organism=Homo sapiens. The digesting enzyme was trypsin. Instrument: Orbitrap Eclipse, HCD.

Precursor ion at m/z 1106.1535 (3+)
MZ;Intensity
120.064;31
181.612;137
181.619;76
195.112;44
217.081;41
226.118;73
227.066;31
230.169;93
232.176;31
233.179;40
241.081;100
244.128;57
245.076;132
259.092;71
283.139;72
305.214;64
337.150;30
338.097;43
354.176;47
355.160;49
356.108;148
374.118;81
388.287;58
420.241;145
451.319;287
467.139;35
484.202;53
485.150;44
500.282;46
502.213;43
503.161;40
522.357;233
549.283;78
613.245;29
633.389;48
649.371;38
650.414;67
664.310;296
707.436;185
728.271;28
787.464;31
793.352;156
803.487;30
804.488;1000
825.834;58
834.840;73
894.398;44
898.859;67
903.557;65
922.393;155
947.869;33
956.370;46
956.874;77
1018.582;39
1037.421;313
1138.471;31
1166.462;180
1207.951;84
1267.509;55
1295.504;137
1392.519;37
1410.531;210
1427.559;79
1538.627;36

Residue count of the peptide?
Residue count: 23.

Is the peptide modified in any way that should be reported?
Yes, this peptide carries a TMTpro tag on K10 and a TMTpro tag on K23.

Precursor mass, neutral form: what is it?
M = (m/z − 1.00728) × 3 = 3315.439 Da.

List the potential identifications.
DEDEEDEEDK[TMTpro]EEDEEEDVPGQAK[TMTpro]
How sure: strong, 95%
Lower-ranked matches: none found

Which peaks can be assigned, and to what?
217.081 a(2)
227.066 b(2)-H2O
245.076 b(2)
283.139 int PGQ
305.214 whole tag
354.176 int PGQA
356.108 int EDE-H2O
374.118 int EDE
451.319 y(1)
503.161 int EDEE
522.357 y(2)
633.389 y(3)-NH3
650.414 y(3)
707.436 y(4)
787.464 y(5)-NH3
804.488 y(5)
898.859 b(12)++
903.557 y(6)
956.370 b(13)++
956.874 b(13)++ isotope
1018.582 y(7)
1538.627 b(10)

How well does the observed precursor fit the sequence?
That is an error of -0.6 ppm, since the calculated m/z is 1106.1542.

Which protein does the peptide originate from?
Calreticulin (CALR, P27797), residues 392 to 414.

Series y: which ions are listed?
y1, y2, y3, y4, y5, y6 and y7.